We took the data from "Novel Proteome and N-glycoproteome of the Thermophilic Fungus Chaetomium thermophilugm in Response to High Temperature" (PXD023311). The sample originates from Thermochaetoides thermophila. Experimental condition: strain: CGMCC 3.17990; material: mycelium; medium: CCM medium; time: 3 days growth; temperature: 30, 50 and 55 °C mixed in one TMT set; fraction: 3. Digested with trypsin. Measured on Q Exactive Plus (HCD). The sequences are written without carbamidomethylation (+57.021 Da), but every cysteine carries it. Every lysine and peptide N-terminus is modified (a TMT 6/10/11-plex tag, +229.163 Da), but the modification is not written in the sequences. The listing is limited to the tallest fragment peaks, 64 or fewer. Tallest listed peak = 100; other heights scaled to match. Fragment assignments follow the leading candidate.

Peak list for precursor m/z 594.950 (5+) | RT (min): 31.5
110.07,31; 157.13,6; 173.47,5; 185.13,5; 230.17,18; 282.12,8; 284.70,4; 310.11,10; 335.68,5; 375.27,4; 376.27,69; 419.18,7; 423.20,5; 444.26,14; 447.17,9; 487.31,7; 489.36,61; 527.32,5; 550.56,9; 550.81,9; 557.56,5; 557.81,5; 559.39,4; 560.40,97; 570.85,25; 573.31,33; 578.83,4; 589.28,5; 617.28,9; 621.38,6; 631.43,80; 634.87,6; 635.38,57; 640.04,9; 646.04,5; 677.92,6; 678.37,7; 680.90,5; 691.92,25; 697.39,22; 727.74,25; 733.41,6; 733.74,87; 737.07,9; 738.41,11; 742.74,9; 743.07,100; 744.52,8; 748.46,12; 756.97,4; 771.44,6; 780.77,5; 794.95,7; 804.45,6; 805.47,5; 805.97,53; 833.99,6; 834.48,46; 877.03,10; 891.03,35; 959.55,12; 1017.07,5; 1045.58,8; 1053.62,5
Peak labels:
376.27 → y1 +K
489.36 → y2 +L
560.40 → y3 +A
631.43 → y4 +A
744.52 → y5 +I
1053.62 → y8 +N(+0.98)GH
527.32 → y8 2+
680.90 → y11 2+ +GIH
738.41 → y12 2+ +D
794.95 → y13 2+ +L
444.26 → b2 +VD
573.31 → b3 +E
570.85 → b6 2+ +PIK
635.38 → b7 2+ +E
691.92 → b8 2+ +I
748.46 → b9 2+ +L
805.97 → b10 2+ +D
834.48 → b11 2+ +G
891.03 → b12 2+ +I
959.55 → b13 2+ +H
640.04 → b13 3+
1017.07 → b14 2+ +N(+0.98)
1045.58 → b15 2+ +G
697.39 → b15 3+
743.07 → b16 3+ +H
780.77 → b17 3+ +I
804.45 → b18 3+ +A
157.13 → internal-IA-CO
185.13 → internal-IA
310.11 → internal-HN(+0.98)G
423.20 → internal-DGIH
447.17 → internal-HN(+0.98)GH
487.31 → internal-KE
110.07 → imm H
230.17 → cleaved tag
Top hit: VDEPIKEILDGIHN(+0.98)GHIAALK
ID confidence: confident, 98%
Next best: none in contention
Formula: C126[13C]12H227N30[15N]3O38 | Calculated monoisotopic mass: 2969.7158 Da | Bond coverage: 17 of 20 | Stretches of unproven order: V1-D2, P4-K6